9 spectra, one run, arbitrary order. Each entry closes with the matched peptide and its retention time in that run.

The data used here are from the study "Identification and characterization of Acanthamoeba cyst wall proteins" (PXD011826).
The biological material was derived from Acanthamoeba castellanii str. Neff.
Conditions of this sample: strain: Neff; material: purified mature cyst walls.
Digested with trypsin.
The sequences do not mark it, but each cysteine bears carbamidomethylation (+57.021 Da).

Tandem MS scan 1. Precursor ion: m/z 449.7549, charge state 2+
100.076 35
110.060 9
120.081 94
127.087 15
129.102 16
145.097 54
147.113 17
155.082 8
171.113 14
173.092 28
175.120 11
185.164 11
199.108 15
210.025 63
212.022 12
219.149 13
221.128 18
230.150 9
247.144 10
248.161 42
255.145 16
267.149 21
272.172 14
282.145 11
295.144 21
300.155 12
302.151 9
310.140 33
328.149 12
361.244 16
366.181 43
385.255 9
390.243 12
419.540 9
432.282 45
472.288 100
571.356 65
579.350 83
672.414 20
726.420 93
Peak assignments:
120.081	immonium F
129.102	y1-H2O
145.097	a2
147.113	y1
155.082	b2-H2O
173.092	b2
230.150	y2-H2O
248.161	y2
267.149	FF-CO internal
295.144	FF internal
302.151	b3-H2O
361.244	y3
366.181	FFA internal
432.282	y4
579.350	y5
726.420	y6
Putative peptide: ATFFAITK (confident, 99%)
Retention time: 27.3 min

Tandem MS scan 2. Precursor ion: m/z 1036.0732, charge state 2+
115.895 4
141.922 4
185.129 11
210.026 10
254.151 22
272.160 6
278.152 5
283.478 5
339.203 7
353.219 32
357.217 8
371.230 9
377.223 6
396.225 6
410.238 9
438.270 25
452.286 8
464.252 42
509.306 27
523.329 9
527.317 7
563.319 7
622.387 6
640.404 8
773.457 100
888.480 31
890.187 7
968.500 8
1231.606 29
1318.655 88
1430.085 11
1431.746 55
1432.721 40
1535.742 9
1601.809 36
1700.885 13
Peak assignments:
185.129	b2
254.151	b3-H2O
272.160	b3
278.152	y2
353.219	b4-H2O
371.230	b4
377.223	y3
452.286	b5-H2O
464.252	y4
509.306	b6-H2O
527.317	b6
563.319	y5
622.387	b7-H2O
640.404	b7
773.457	y7
888.480	y8
1231.606	y11
1318.655	y12
1431.746	y13
1700.885	y16
Putative peptide: ALSVVGILSDEVDPLVSVMK (confident, 99%)
Retention time: 44.6 min

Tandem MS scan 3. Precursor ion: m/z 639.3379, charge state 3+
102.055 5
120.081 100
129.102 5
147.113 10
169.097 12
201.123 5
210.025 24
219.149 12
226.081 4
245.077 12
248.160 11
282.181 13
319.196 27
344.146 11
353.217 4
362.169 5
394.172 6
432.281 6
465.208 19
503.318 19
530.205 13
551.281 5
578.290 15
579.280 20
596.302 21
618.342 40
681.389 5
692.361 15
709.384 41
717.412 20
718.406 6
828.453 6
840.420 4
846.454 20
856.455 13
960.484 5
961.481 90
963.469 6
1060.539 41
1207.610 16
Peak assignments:
102.055	a1
120.081	immonium F
129.102	y1-H2O
147.113	y1
169.097	AP internal
226.081	b2-H2O
245.077	DE internal
248.160	y2
282.181	PAI internal
319.196	y3
344.146	VDE internal
353.217	APAI internal
362.169	FVD internal
394.172	b4-H2O
432.281	y4
465.208	b5-H2O
503.318	y5
578.290	b6-H2O
579.280	b6-NH3
596.302	b6
618.342	y6
681.389	a7
692.361	b7-NH3
709.384	b7
717.412	y7
828.453	a8
846.454	y8
856.455	b8
961.481	y9
1060.539	y10
1207.610	y11
Putative peptide: ENAPAIIFVDEVDAIATK (confident, 99%)
Retention time: 41.4 min

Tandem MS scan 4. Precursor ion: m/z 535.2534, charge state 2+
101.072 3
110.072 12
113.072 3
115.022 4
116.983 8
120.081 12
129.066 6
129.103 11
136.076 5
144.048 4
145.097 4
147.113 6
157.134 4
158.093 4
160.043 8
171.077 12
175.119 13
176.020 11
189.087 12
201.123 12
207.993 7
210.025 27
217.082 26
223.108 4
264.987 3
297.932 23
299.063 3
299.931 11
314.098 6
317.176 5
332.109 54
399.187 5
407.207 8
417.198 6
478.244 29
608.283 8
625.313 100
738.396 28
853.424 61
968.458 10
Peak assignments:
120.081	immonium F
158.093	y1-NH3
175.119	y1
189.087	a2
217.082	b2
314.098	b3-H2O
332.109	b3
407.207	y3
478.244	y4
608.283	y5-NH3
625.313	y5
738.396	y6
853.424	y7
968.458	y8
Putative peptide: TDDIFATMR (confident, 99%)
Retention time: 27.2 min

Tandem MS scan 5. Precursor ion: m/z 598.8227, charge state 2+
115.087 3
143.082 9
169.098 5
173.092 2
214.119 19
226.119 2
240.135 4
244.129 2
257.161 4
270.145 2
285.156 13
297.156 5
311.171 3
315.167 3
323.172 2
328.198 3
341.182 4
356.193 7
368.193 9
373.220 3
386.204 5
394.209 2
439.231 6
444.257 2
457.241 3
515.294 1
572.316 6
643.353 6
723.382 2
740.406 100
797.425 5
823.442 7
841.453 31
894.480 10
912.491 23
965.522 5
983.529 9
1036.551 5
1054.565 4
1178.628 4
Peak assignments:
115.087	a2
143.082	b2
169.098	PA internal
173.092	AT internal
214.119	b3
226.119	PAG internal
240.135	AAP internal
244.129	AAT internal
257.161	a4
270.145	ATP internal
285.156	b4
297.156	PAGA internal
315.167	AAAT internal
328.198	a5
341.182	AATP internal
356.193	b5
368.193	PAGAA internal
373.220	y3
439.231	b6-H2O
444.257	y4
457.241	b6
515.294	y5
572.316	y6
643.353	y7
723.382	y8-NH3
740.406	y8
823.442	y9-H2O
841.453	y9
894.480	y10-H2O
912.491	y10
965.522	y11-H2O
983.529	y11
1036.551	y12-H2O
1054.565	y12
Putative peptide: AAAAATPAGAAPTR (confident, 99%)
Retention time: 14.5 min

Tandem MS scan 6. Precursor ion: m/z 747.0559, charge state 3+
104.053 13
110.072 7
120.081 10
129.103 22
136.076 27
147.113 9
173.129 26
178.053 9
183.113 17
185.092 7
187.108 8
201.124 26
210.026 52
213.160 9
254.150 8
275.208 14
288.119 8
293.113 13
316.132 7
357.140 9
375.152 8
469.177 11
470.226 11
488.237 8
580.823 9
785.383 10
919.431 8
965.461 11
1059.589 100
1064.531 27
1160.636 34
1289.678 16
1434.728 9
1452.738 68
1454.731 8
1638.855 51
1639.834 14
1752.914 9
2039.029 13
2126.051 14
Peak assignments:
104.053	immonium M
129.103	y1-H2O
136.076	immonium Y
147.113	y1
173.129	a2
183.113	b2-H2O
185.092	PS internal
187.108	y3-NH3²⁺
201.124	b2
254.150	b3-H2O
275.208	y2
288.119	ADT internal
293.113	YE internal
316.132	PSM internal
375.152	SADT internal
470.226	b5-H2O
488.237	b5
580.823	y10²⁺
1059.589	y9
1160.636	y10
1289.678	y11
1434.728	y12-H2O
1452.738	y12
1638.855	y14
2039.029	y18
2126.051	y19
Putative peptide: LSADTISVYETPSMQLLDKK (confident, 99%)
Retention time: 30.3 min

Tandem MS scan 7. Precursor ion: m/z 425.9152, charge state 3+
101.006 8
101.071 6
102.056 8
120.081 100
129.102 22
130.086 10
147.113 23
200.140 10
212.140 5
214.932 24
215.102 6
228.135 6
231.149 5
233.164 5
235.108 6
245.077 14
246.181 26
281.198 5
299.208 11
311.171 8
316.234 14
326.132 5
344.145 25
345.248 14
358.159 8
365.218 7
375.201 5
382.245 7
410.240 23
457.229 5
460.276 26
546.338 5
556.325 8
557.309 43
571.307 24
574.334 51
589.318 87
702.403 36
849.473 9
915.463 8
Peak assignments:
101.071	immonium Q
102.056	immonium E
120.081	immonium F
129.102	y1-H2O
130.086	y1-NH3
147.113	y1
200.140	b2
215.102	DV internal
228.135	VQ internal
245.077	ED internal
246.181	y2
281.198	b3-H2O
299.208	b3
326.132	EDV-H2O internal
344.145	EDV internal
345.248	y3
358.159	LED internal
375.201	VQF internal
410.240	b4-NH3
457.229	LEDV internal
460.276	y4
546.338	a5
556.325	b5-H2O
557.309	b5-NH3
571.307	y5-H2O
574.334	b5
589.318	y5
702.403	y6
849.473	y7
Putative peptide: KAVQFLEDVVK (confident, 99%)
Retention time: 26.9 min

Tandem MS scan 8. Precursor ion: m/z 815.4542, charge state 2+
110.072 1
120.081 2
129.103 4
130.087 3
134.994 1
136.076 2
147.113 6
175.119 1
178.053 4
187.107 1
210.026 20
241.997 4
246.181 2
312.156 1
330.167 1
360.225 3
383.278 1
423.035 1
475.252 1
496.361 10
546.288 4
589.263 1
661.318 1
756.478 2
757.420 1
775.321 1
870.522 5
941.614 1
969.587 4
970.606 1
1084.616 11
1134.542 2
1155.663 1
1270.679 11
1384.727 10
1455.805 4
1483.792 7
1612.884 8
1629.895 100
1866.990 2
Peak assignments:
129.103	y1-H2O
130.087	y1-NH3
136.076	immonium Y
147.113	y1
246.181	y2
360.225	y3
383.278	b3
475.252	y4
496.361	b4
546.288	y5
589.263	PYNVD internal
661.318	y6
756.478	b6
870.522	b7
969.587	b8
1084.616	b9
1134.542	y10
1155.663	b10
1270.679	b11
1384.727	b12
1455.805	a13
1483.792	b13
1629.895	p
Putative peptide: RILLPYNVDADNVK (confident, 99%)
Retention time: 26.1 min

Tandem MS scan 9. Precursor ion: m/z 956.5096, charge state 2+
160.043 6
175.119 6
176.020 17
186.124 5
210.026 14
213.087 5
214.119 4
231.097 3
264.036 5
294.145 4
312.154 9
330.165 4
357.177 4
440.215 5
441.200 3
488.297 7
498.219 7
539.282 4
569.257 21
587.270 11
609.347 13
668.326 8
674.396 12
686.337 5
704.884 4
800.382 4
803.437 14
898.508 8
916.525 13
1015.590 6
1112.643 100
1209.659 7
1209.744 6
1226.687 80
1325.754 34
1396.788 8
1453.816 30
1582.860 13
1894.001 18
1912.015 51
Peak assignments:
175.119	y1
186.124	GK internal
213.087	b2-H2O
214.119	VN internal
231.097	b2
312.154	b3-H2O
330.165	b3
357.177	VEGA internal
441.200	b4-H2O
488.297	y5
498.219	b5-H2O
569.257	b6-H2O
587.270	b6
668.326	b7-H2O
674.396	y7
686.337	b7
800.382	b8
803.437	y8
898.508	y9-H2O
916.525	y9
1015.590	y10
1112.643	y11
1209.659	y12-NH3
1226.687	y12
1325.754	y13
1396.788	y14
1453.816	y15
1582.860	y16
1912.015	p
Putative peptide: ETVEGAVNPVLESVGAGKR (confident, 99%)
Retention time: 27.1 min